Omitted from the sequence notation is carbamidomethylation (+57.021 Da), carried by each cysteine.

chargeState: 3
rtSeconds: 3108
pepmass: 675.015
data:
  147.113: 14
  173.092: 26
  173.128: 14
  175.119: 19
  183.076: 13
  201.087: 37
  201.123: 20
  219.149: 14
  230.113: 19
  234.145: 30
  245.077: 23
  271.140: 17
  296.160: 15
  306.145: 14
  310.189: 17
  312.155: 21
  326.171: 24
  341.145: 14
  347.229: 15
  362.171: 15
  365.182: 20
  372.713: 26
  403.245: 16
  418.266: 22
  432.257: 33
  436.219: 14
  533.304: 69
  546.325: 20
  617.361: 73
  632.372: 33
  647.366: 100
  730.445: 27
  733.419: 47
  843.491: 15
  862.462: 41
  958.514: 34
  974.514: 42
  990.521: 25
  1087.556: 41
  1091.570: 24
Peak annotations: y5 at 533.304, y7 at 733.419, y8 at 862.462, b2 at 201.087, y4 at 432.257, y6 at 632.372, a2 at 173.092, y9 at 990.521, y10 at 1091.570, y1 at 175.119, internal FVD at 362.171, b3-H2O at 296.160, internal SAF at 306.145, b2-H2O at 183.076
Best match: EAISAFVDVTQETVTGTVR (99%)
Modified residues: none
Molecular formula: C87H143N23O32
Calculated monoisotopic mass: 2022.0269 Da
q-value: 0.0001
Precursor neutral mass: 2022.023 Da
Residues whose order the peaks leave open: E1-A2, I3-V9, G16-V18

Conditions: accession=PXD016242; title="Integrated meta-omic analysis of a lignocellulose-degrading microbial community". Conditions of this sample: organism: SEM1b microbial consortium (Ruminiclostridium thermocellum, Coprothermobacter proteolyticus, Methanothermobacter thermautotrophicus and others); material: cells from culture; medium: spruce cellulose medium; time: 23 h. Enzyme: trypsin. The instrument in this experiment was Q Exactive; ions were fragmented by HCD.